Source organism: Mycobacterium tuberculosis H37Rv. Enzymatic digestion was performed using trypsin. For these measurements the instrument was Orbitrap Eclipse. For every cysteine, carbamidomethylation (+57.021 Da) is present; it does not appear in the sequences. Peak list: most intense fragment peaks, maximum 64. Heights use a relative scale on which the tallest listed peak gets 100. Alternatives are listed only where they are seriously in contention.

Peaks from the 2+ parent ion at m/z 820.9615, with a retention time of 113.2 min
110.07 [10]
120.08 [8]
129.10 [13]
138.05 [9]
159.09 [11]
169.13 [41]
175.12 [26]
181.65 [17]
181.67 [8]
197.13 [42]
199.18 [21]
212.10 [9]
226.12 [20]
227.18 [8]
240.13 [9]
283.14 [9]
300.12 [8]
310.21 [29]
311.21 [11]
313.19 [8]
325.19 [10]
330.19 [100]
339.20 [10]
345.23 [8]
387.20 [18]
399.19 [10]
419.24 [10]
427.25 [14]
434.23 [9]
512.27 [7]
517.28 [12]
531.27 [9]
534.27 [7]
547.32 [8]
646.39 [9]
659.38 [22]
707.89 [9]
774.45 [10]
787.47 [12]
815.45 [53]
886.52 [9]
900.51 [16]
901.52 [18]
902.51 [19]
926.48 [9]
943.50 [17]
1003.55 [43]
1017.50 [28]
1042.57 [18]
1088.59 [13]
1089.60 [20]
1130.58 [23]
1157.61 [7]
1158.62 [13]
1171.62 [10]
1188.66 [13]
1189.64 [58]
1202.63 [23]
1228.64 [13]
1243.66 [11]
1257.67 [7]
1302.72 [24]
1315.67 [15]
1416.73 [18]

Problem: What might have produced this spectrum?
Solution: AAPVLWTQQVLTTGR
Certainty: 99%
Alternatives: n/a

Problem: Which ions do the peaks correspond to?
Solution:
159.09: immonium W
175.12: y1
240.13: b3
310.21: int. PVL
339.20: b4
434.23: y4
547.32: y5
646.39: y6
774.45: y7
902.51: y8
1003.55: y9
1171.62: y10-H2O
1189.64: y10
1302.72: y11
Probable second peptide in the scan: ILTSGEVQPAIDMLR [z=2] - b2 227.18, y3 419.24, y4 534.27, y7 815.45, y8 943.50, y9 1042.57, y11 1228.64, y12 1315.67